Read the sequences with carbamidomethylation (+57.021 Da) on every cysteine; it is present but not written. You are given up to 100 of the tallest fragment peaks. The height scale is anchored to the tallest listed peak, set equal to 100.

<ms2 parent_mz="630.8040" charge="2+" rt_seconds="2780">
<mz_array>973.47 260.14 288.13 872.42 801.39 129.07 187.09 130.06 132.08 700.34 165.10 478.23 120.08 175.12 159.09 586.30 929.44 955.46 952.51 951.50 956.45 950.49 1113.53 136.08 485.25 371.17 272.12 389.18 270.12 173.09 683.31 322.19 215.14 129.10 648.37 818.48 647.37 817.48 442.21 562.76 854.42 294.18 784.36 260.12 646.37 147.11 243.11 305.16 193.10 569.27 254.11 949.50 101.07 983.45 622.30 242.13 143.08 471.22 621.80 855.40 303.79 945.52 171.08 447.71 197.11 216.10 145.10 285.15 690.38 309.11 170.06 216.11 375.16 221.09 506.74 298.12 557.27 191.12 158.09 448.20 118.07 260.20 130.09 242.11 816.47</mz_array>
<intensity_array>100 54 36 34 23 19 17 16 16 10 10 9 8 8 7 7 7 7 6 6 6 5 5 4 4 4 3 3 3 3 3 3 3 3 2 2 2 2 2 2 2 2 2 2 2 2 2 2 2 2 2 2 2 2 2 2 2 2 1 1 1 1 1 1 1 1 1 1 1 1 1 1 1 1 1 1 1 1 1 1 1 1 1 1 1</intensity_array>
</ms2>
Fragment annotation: 120.08 is immonium F | 136.08 is immonium Y | 145.10 is internal TA-CO | 158.09 is y1-NH3 | 159.09 is immonium W | 173.09 is internal TA | 175.12 is y1 | 216.10 is internal TN | 260.14 is a2 | 270.12 is b2-H2O | 288.13 is b2 | 305.16 is y2-NH3 | 322.19 is y2 | 371.17 is b3-H2O | 389.18 is b3 | 442.21 is b4-H2O | 478.23 is y8-H2O^2 | 485.25 is y3 | 569.27 is y4-NH3 | 586.30 is y4 | 621.80 is precursor-H2O^2 | 622.30 is precursor-H2O^2+i | 683.31 is y5-NH3 | 700.34 is y5 | 784.36 is y6-NH3 | 801.39 is y6 | 854.42 is y7-H2O | 855.40 is y7-NH3 | 872.42 is y7 | 955.46 is y8-H2O | 956.45 is y8-NH3 | 973.47 is y8
Sequence: TWTATNTYFR, 99%
Molecular formula: C58H81N15O17
Mass error: -0.0 ppm
Share of listed intensity explained: 67%
Peptide ends: one end was not made by the enzyme
Residues the ladder does not order: T1-W2

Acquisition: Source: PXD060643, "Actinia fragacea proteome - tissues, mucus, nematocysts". Material from Actinia fragacea was analysed. Recorded for this sample: material: nematocysts; extract: SDT buffer protein extract, trypsin digest. Proteolytic enzyme: trypsin. Acquired on Q Exactive HF.